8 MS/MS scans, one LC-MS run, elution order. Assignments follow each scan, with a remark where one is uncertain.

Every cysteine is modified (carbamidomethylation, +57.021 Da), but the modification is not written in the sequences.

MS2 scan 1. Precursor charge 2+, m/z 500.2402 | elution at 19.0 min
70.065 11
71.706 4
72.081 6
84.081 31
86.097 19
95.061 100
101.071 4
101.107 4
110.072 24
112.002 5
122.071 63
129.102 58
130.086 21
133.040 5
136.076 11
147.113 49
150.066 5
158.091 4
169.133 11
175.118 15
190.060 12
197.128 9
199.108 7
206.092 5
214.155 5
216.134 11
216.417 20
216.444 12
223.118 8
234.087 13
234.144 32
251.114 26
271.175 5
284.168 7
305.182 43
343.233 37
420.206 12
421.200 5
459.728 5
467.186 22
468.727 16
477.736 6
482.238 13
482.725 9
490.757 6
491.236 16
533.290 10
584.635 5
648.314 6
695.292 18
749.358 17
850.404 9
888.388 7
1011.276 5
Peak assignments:
* 147.113 = y1
* 234.144 = y2
* 305.182 = y3
* 420.206 = y4
* 533.290 = y5
* 648.314 = y6
* 749.358 = y7
* 251.114 = b2
* 467.186 = b4
* 695.292 = b6
* 129.102 = y1-H2O
* 130.086 = y1-NH3
* 216.134 = y2-H2O
* 223.118 = a2
* 491.236 = parent-H2O++
* 70.065 = imm(P)
* 84.081 = imm(K-NH3)
* 86.097 = imm(L/I)
* 101.107 = imm(K)
* 110.072 = imm(H)
Candidates:
- H[+15.9949]PTDLDASK, probability 0.60
- HP[+15.9949]TDLDASK, probability 0.15
- none of these, probability 0.25
These differ only in where the modification sits.

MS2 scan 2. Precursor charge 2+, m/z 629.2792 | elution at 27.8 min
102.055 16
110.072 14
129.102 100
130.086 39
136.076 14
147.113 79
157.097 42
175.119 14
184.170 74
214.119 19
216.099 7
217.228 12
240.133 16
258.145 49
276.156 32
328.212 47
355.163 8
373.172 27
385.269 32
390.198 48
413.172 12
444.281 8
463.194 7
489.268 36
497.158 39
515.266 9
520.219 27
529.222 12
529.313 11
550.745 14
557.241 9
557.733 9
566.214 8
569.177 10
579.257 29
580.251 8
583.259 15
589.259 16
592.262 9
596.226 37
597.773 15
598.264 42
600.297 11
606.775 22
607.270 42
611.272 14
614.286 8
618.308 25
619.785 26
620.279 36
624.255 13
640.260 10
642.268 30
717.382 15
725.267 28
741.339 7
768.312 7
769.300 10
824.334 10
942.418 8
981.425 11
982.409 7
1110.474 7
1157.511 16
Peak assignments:
* 147.113 = y1
* 276.156 = y2
* 390.198 = y3
* 489.268 = y4
* 618.308 = y5
* 717.382 = y6
* 157.097 = b2
* 214.119 = b3
* 769.300 = b8
* 982.409 = b10
* 130.086 = y1-NH3
* 258.145 = y2-H2O
* 373.172 = y3-NH3
* 600.297 = y5-H2O
* 463.194 = y8-H2O++
* 129.102 = a2
* 620.279 = parent-H2O++
* 216.099 = int. GGT
* 102.055 = imm(E)
Candidates:
- VGGTSDVEVNEK with an aluminium ion in place of three protons (+23.958 Da) (unlocalised), probability 0.90

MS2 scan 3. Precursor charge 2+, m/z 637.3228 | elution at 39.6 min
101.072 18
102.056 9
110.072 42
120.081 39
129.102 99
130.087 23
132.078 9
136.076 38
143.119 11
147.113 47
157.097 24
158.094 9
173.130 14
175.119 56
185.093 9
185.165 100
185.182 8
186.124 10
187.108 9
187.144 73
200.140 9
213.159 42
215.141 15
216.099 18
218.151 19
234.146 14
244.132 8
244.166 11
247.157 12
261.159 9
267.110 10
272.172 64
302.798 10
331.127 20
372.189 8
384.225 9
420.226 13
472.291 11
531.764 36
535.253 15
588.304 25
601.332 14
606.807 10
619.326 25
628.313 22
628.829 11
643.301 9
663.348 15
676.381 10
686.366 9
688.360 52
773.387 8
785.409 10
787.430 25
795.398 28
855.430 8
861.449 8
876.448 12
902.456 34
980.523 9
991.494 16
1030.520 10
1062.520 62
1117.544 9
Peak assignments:
* 175.119 = y1
* 272.172 = y2
* 472.291 = y4
* 601.332 = y5
* 688.360 = y6
* 787.430 = y7
* 902.456 = y8
* 1030.520 = y9
* 1117.544 = y10
* 157.097 = b2
* 244.132 = b3
* 372.189 = b4
* 158.094 = y1-NH3
* 129.102 = a2
* 628.313 = parent-H2O++
* 331.127 = int. SQD
* 101.072 = imm(Q)
* 102.056 = imm(E)
Candidates:
- GVSQDVSETVPR, probability 0.99

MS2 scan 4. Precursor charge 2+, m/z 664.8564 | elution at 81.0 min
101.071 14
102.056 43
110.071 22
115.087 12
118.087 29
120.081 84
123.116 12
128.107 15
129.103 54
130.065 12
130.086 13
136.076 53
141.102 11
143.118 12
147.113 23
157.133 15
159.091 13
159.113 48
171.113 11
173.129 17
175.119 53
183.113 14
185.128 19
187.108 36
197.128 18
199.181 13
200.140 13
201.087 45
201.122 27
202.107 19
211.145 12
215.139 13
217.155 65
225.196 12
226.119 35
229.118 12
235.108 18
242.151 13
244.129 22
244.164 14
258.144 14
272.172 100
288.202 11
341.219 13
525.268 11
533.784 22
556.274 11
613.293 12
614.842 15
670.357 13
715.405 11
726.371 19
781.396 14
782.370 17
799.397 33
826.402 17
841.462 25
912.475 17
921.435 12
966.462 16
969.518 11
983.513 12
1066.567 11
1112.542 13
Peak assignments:
* 118.087 = y1
* 217.155 = y2
* 187.108 = b2
* 244.129 = b3
* 670.357 = b7
* 799.397 = b8
* 912.475 = b9
* 983.513 = b10
* 226.119 = b3-H2O
* 525.268 = b6-NH3
* 782.370 = b8-NH3
* 159.113 = a2
* 242.151 = int. GLA
* 341.219 = int. VGLA
* 101.071 = imm(Q)
* 102.056 = imm(E)
Candidates:
- SVGLANQELAEVV, probability 0.99

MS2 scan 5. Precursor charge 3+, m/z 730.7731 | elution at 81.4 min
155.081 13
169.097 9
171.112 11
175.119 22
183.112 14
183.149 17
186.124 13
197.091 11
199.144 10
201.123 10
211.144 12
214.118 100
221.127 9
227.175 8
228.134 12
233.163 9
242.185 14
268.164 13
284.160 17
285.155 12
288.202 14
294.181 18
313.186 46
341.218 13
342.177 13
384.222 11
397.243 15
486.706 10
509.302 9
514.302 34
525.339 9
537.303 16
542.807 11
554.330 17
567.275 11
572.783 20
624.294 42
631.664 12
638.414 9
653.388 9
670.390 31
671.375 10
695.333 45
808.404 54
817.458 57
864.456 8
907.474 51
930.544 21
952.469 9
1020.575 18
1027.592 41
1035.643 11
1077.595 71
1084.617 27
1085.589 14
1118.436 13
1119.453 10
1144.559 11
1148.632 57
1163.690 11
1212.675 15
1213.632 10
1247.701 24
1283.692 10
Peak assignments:
* 670.390 = y6
* 817.458 = y7
* 930.544 = y8
* 1027.592 = y9
* 514.302 = y9++
* 1084.617 = y10
* 542.807 = y10++
* 1212.675 = y12
* 1283.692 = y13
* 242.185 = b2
* 525.339 = b5
* 638.414 = b6
* 1035.643 = b11
* 228.134 = int. GVA
* 268.164 = int. GPL
* 284.160 = int. PSV
* 285.155 = int. GVAG
* 313.186 = int. KPS
* 341.218 = int. IGVA
* 397.243 = int. PSVI
Candidates:
- LKPSVIIGVAGAGPLFTH[+15.9949]GVIK, probability 0.60
- none of these, probability 0.40

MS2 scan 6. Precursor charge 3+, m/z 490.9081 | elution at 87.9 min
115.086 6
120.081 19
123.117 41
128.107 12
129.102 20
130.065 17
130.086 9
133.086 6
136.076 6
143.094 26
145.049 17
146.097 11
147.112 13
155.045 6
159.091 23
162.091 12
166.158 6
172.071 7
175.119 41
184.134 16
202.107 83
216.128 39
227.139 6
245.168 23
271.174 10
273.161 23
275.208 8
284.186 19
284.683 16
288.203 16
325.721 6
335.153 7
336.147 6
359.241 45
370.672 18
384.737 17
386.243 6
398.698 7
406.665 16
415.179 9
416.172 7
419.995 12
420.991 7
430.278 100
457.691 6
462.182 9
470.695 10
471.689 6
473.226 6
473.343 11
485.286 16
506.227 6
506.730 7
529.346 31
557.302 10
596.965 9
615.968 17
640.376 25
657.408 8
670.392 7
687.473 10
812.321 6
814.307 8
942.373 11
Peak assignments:
* 175.119 = y1
* 288.203 = y2
* 359.241 = y3
* 430.278 = y4
* 529.346 = y5
* 657.408 = y6
* 398.698 = y7++
* 172.071 = b2
* 814.307 = b7
* 942.373 = b8
* 271.174 = y2-NH3
* 640.376 = y6-NH3
* 155.045 = b2-NH3
* 120.081 = imm(F)
* 159.091 = imm(W)
Candidates:
- GNWGFLDQVAALR, carrying an aluminium ion in place of three protons (+23.958 Da) at an undetermined site, probability 0.90

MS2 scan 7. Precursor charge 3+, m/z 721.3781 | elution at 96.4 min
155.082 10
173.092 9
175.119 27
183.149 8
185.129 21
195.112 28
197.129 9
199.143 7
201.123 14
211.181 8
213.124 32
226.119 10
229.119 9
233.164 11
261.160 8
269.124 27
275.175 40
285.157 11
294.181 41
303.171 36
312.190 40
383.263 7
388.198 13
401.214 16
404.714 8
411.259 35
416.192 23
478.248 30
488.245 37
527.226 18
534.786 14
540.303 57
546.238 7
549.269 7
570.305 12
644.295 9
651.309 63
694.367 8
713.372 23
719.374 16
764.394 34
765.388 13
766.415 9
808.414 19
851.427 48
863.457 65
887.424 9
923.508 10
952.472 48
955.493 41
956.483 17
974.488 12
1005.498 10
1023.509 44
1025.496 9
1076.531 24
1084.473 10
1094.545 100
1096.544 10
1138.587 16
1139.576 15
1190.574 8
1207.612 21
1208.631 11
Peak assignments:
* 175.119 = y1
* 401.214 = y3
* 488.245 = y4
* 651.309 = y5
* 764.394 = y6
* 851.427 = y7
* 952.472 = y8
* 1023.509 = y9
* 1094.545 = y10
* 213.124 = b2
* 312.190 = b3
* 411.259 = b4
* 540.303 = b5
* 694.367 = b7
* 808.414 = b8
* 955.493 = b9
* 1005.498 = y9-H2O
* 1076.531 = y10-H2O
* 195.112 = b2-H2O
* 294.181 = b3-H2O
* 185.129 = a2
* 383.263 = a4
* 155.082 = int. PG
* 173.092 = int. AT
* 199.143 = int. VV
* 201.123 = int. SL
* 229.119 = int. VE
* 233.164 = int. FI-CO
* 261.160 = int. FI
* 269.124 = int. PGN
* 416.192 = int. PGNF
Candidates:
- [+26.0157]-VSVVEPGNFIAATSLYSPER, probability 0.85
- none of these, probability 0.15

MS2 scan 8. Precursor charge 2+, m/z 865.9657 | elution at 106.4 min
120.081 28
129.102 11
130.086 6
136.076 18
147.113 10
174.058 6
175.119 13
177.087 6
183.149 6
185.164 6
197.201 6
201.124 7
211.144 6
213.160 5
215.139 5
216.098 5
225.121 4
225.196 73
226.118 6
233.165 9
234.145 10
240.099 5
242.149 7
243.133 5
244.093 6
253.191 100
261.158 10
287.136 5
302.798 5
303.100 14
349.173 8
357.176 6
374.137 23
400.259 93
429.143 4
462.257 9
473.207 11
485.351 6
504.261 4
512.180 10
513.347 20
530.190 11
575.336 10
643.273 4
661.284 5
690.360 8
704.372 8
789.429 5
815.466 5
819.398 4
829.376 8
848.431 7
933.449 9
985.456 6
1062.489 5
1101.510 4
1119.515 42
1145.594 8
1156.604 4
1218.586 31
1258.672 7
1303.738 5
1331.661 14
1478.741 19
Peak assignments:
* 147.113 = y1
* 234.145 = y2
* 349.173 = y3
* 462.257 = y4
* 575.336 = y5
* 704.372 = y6
* 819.398 = y7
* 933.449 = y8
* 1062.489 = y9
* 1119.515 = y10
* 1218.586 = y11
* 1331.661 = y12
* 1478.741 = y13
* 253.191 = b2
* 400.259 = b3
* 513.347 = b4
* 1156.604 = b10
* 129.102 = y1-H2O
* 130.086 = y1-NH3
* 1101.510 = y10-H2O
* 225.196 = a2
* 485.351 = a4
* 185.164 = int. IV-CO
* 213.160 = int. IV
* 215.139 = int. EL-CO
* 216.098 = int. EN-CO
* 225.121 = int. EL-H2O
* 233.165 = int. LF-CO
* 243.133 = int. EL
* 244.093 = int. EN
* 261.158 = int. LF
* 120.081 = imm(F)
Candidates:
- [+26.0157]-ILFIVGENDELLDSK, probability 0.85
- none of these, probability 0.15

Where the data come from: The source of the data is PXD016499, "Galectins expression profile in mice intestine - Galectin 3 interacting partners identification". Origin (species): Mus musculus. Experimental condition: strain: C57BL/6; material: jejunum enterocytes. Proteins were cut into peptides with trypsin. For these spectra the fragmentation method was HCD.